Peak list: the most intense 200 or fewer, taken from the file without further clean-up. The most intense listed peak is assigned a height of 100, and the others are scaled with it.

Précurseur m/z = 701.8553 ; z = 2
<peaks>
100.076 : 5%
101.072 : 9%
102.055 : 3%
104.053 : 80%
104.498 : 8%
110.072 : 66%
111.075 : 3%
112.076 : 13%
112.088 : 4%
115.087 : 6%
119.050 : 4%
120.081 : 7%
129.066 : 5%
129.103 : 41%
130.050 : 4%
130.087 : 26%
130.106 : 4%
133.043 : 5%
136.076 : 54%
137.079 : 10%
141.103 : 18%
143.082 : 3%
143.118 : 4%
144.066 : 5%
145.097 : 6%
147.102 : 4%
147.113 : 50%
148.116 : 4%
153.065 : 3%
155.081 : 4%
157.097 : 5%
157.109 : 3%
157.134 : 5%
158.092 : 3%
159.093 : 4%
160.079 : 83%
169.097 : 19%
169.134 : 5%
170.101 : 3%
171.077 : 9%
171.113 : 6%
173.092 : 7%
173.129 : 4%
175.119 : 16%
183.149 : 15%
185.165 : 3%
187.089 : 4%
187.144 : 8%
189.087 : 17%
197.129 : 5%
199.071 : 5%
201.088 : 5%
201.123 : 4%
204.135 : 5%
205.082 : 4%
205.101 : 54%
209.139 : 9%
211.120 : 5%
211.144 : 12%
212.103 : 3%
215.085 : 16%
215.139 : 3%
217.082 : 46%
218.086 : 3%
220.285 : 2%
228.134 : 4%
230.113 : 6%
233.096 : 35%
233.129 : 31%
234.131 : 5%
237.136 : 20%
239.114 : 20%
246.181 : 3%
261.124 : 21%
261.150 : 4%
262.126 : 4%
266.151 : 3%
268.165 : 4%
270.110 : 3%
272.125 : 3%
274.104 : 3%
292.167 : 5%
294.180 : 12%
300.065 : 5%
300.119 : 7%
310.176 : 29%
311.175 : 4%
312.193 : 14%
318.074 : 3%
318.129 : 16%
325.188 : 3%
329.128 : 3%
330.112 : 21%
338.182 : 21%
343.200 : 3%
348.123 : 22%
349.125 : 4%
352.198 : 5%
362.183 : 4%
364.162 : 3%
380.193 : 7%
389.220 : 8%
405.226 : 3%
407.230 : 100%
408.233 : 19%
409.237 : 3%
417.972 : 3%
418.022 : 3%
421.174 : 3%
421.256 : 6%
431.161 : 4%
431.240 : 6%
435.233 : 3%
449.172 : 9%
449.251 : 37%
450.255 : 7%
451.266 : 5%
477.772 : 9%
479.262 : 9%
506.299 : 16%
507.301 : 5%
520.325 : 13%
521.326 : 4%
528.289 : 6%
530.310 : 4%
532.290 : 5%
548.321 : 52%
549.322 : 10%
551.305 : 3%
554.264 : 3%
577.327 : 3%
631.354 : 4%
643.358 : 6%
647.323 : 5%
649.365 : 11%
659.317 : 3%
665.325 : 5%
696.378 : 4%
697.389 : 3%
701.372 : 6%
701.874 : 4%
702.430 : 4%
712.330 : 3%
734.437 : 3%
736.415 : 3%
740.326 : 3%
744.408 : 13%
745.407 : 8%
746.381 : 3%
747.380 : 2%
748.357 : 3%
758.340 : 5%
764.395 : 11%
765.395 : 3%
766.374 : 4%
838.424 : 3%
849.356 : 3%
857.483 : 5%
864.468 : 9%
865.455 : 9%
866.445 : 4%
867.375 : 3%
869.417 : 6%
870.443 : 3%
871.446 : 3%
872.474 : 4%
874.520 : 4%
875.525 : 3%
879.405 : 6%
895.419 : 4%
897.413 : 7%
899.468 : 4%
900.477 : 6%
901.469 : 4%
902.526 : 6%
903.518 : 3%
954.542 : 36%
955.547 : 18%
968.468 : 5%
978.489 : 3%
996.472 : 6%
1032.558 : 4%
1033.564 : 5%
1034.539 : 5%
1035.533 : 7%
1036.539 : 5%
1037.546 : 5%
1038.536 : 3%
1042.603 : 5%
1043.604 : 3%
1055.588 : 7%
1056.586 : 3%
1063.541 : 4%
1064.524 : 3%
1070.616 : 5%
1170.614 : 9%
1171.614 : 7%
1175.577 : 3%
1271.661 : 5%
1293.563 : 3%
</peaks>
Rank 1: MTDTPITHVPYK, probability 0.99
Monoisotopic mass: 1401.6962 Da
Source protein: Tripartite tricarboxylate transporter family receptor (L490_0923, A0ABR4RGP8)
Order not fixed by the main ion series: none
Labelled peaks: 104.05 (imm. M), 110.07 (imm. H), 111.08 (imm. H isotope), 129.10 (y1-H2O), 130.09 (y1-NH3), 130.11 (y1-H2O isotope), 136.08 (imm. Y), 137.08 (imm. Y isotope), 147.11 (y1), 148.12 (y1 isotope), 169.13 (int VP-CO), 183.15 (int PI-CO), 187.14 (int IT-CO), 189.09 (int TD-CO), 197.13 (int VP), 199.07 (int TD-H2O), 205.10 (a2), 209.14 (int HV-CO), 211.12 (int TH-CO), 211.14 (int PI), 215.09 (b2-H2O), 215.14 (int IT), 217.08 (int TD), 218.09 (int TD isotope), 233.10 (b2), 233.13 (int PY-CO), 234.13 (int PY-CO isotope), 237.14 (int HV), 239.11 (int TH), 261.12 (int PY), 262.13 (int PY isotope), 292.17 (y2-H2O), 294.18 (int TPI-H2O), 300.12 (int TDT-H2O), 310.18 (y2), 312.19 (int TPI), 318.13 (int TDT), 330.11 (b3-H2O), 338.18 (int THV), 348.12 (b3), 349.13 (b3 isotope), 352.20 (int ITH), 389.22 (y3-H2O), 407.23 (y3), 408.23 (y3 isotope), 409.24 (y3 2nd isotope), 421.17 (a4), 431.16 (b4-H2O), 435.23 (int THVP), 449.17 (b4), 449.25 (int PITH), 450.26 (int PITH isotope), 451.27 (int ITHV), 477.77 (y8(2+)), 506.30 (y4), 507.30 (y4 isotope), 548.32 (int PITHV), 549.32 (int PITHV isotope), 643.36 (y5), 744.41 (y6), 745.41 (y6 isotope), 857.48 (y7), 869.42 (a8), 879.41 (b8-H2O), 897.41 (b8), 954.54 (y8), 955.55 (y8 isotope), 996.47 (b9), 1055.59 (y9), 1056.59 (y9 isotope), 1170.61 (y10), 1171.61 (y10 isotope), 1271.66 (y11)

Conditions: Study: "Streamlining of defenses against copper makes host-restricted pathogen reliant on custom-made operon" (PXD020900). The sample comes from Bordetella bronchiseptica. Digestion: trypsin. Data acquired on Q Exactive.